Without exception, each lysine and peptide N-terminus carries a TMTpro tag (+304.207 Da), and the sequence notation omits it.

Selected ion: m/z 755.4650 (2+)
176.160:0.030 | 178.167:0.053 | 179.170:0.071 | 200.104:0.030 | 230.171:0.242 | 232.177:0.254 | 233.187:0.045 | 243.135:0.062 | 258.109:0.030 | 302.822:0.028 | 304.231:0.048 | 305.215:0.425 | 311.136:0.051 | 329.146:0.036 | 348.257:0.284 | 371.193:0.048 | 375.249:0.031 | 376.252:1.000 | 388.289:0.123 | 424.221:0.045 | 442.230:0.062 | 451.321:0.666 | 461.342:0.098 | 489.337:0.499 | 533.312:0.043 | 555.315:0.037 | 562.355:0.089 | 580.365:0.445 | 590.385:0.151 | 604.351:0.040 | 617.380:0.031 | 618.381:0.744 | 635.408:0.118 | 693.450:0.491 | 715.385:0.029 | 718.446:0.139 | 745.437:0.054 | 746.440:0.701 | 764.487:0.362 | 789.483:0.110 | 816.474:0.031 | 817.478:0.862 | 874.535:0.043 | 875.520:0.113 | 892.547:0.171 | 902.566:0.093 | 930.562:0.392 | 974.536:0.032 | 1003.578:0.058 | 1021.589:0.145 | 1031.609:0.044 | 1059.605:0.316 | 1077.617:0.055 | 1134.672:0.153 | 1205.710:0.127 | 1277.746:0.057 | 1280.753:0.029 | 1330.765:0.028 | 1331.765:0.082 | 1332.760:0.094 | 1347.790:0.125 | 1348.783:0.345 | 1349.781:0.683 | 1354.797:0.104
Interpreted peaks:
| m/z | ion |
|---|---|
| 200.10 | int. QA |
| 243.14 | int. LE |
| 258.11 | int. EQ |
| 305.22 | whole tag |
| 311.14 | int. EQA-H2O |
| 329.15 | int. EQA |
| 348.26 | a1 |
| 371.19 | int. LEQ |
| 376.25 | b1 |
| 442.23 | int. LEQA |
| 451.32 | y1 |
| 461.34 | a2 |
| 489.34 | b2 |
| 562.36 | y2-H2O |
| 580.37 | y2 |
| 590.39 | a3 |
| 618.38 | b3 |
| 693.45 | y3 |
| 718.45 | a4 |
| 746.44 | b4 |
| 764.49 | y4 |
| 789.48 | a5 |
| 817.48 | b5 |
| 874.54 | y5-H2O |
| 875.52 | y5-NH3 |
| 892.55 | y5 |
| 902.57 | a6 |
| 930.56 | b6 |
| 1003.58 | y6-H2O |
| 1021.59 | y6 |
| 1031.61 | a7 |
| 1059.61 | b7 |
| 1134.67 | y7 |
Peptide call: ALEQALEK, 99%
Formula: C55[13C]14H118N12[15N]4O20; Theoretical neutral mass: 1508.9059 Da; Precursor error: +6.3 ppm; Explained intensity: 74%; Backbone bonds with an ion: 7 of 7; Protein: Aminopeptidase N (Anpep, P97449); Measured neutral mass: 1508.915 Da; Order not shown by the fragments: none

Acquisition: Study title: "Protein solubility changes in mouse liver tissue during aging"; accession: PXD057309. The sample comes from Mus musculus. Liver fractions run on short gels, in-gel trypsin digestion, TMT 18-plex labelling, pooled, basic pH reverse-phase offline fractionation, nano C18 acidic LC-MS/MS (90 min) in data-dependent HCD mode. Digestion enzyme: trypsin. Fragmentation: HCD; instrument: Orbitrap Exploris 480.